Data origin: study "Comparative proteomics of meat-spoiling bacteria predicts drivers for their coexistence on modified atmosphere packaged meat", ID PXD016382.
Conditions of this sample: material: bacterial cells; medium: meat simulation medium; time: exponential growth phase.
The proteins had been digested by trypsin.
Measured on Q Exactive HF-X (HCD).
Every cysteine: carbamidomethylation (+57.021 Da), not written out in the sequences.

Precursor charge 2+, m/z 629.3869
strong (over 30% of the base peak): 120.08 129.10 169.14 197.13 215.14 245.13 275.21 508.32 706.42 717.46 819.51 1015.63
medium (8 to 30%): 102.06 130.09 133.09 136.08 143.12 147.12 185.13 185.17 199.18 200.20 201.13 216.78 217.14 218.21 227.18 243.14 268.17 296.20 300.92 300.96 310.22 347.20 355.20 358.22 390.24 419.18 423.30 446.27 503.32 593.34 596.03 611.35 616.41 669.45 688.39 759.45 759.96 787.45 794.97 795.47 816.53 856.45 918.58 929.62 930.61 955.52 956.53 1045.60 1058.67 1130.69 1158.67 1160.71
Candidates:
1) ELPVLLFVAEK (confidence 0.99)
Chemical formula: C61H100N12O16 | Monoisotopic mass: 1256.7380 Da | Precursor error: +16.9 ppm | Intensity explained: 38% | Backbone bonds with an ion: 8 of 10 | From protein: Alpha/beta hydrolase (RAK27_00125, A0AAW9JXH2) | Residues: 254-264 | Neutral mass: 1256.759 Da | Residues whose order the peaks leave open: E1-L2, A9-E10
Explained peaks: 215.14 is a2+ | 819.51 is y7+ | 508.32 is y9++ | 120.08 is imm F | 129.10 is y1-H2O+ | 1015.63 is y9+ | 706.42 is y6+ | 593.34 is y5+ | 147.12 is y1+ | 310.22 is LPV internal | 102.06 is a1+ | 243.14 is b2+ | 918.58 is y8+ | 347.20 is y3+ | 130.09 is y1-NH3+ | 446.27 is y4+ | 423.30 is LPVL internal | 669.45 is PVLLFV internal